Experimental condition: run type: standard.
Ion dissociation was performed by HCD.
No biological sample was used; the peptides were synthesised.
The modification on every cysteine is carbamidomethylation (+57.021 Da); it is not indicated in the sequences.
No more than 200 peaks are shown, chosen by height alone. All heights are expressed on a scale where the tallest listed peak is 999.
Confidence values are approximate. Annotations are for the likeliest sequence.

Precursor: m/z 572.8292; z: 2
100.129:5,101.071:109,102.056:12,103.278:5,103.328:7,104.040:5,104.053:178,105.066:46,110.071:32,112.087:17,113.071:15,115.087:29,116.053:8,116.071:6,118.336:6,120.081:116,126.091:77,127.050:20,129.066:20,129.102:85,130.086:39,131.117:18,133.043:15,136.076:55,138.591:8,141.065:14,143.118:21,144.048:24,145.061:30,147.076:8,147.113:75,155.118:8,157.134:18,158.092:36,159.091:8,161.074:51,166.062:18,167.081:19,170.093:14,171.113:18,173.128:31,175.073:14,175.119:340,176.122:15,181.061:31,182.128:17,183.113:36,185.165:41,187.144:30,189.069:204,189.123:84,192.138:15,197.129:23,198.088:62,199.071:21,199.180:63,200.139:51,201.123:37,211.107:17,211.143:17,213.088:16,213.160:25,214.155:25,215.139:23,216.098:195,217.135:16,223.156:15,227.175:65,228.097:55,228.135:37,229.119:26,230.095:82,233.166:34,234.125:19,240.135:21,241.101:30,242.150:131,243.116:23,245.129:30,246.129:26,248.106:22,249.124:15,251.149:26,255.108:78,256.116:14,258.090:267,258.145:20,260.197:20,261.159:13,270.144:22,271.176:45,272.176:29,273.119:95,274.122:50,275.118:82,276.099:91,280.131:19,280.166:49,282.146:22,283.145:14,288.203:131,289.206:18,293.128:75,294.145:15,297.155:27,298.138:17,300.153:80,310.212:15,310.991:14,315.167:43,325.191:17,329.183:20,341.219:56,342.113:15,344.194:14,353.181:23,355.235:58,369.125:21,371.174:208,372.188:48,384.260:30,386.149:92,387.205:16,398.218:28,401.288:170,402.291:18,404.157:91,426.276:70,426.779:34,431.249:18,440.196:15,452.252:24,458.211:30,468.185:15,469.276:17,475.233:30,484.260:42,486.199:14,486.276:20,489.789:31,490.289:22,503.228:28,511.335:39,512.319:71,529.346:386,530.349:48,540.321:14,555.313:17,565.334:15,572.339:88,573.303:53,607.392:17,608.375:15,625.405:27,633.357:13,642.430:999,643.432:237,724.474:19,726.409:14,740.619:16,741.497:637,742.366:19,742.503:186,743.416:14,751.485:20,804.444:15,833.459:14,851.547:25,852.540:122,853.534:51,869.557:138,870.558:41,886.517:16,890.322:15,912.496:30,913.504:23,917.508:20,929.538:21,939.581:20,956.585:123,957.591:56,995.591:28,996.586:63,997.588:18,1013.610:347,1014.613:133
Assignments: 175.12 is y1 +R | 288.20 is y2 +L | 401.29 is y3 +I | 529.35 is y4 +Q | 642.43 is y5 +L | 741.50 is y6 +V | 869.56 is y7 +Q | 956.59 is y8 +S | 1013.61 is y9 +G | 189.07 is b2 +MG | 276.10 is b3 +S | 404.16 is b4 +Q | 503.23 is b5 +V | 158.09 is y1-NH3 | 271.18 is y2-NH3 | 384.26 is y3-NH3 | 511.34 is y4-H2O | 512.32 is y4-NH3 | 625.41 is y5-NH3 | 724.47 is y6-NH3 | 995.59 is y9-H2O | 996.59 is y9-NH3 | 258.09 is b3-H2O | 386.15 is b4-H2O | 486.20 is b5-NH3 | 161.07 is a2 | 248.11 is a3 | 475.23 is a5 | 127.05 is GS-H2O internal | 145.06 is GS internal | 185.17 is VL-CO internal | 198.09 is SQ-H2O internal | 199.18 is IL-CO internal | 200.14 is QV-CO internal | 213.16 is VL internal | 214.16 is LQ-CO internal | 216.10 is SQ internal | 227.18 is IL internal | 228.14 is QV internal | 242.15 is LQ internal | 255.11 is GSQ-H2O internal | 273.12 is GSQ internal | 297.16 is SQV-H2O internal | 315.17 is SQV internal | 341.22 is QVL internal | 355.24 is LQI internal | 372.19 is GSQV internal | 469.28 is QVLQ internal | 101.07 is immonium Q | 104.05 is immonium M | 112.09 is immonium R-NH3 | 176.12 is y1 M+1 | 289.21 is y2 M+1 | 402.29 is y3 M+1 | 530.35 is y4 M+1 | 643.43 is y5 M+1 | 742.50 is y6 M+1 | 870.56 is y7 M+1 | 957.59 is y8 M+1 | 997.59 is y9-NH3 M+1 | 1014.61 is y9 M+1
Interpretation: MGSQVLQILR
Match probability: 99%
PTMs: none | Elemental formula: C49H89N15O14S | Bond coverage: 9 of 9 | Observed mass: 1143.644 Da | Residues the ladder does not order: none